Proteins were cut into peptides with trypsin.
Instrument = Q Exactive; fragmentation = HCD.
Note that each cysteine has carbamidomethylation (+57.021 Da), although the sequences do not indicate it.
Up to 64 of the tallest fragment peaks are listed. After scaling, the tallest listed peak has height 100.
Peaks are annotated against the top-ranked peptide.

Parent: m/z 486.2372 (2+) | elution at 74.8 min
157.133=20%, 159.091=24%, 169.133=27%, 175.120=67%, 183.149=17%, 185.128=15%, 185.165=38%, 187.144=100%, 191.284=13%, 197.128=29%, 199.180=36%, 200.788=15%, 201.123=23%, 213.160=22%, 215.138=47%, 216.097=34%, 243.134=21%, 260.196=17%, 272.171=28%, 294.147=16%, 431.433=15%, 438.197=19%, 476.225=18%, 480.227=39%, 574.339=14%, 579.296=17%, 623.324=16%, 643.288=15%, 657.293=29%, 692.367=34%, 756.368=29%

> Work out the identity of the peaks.
159.091 (imm(W)), 216.097 (b2), 294.147 (y2), 480.227 (y3), 643.288 (y4), 756.368 (y5)

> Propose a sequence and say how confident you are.
TNLYWM(+15.99)K
Assignment confidence: 0.99

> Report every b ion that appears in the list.
b2.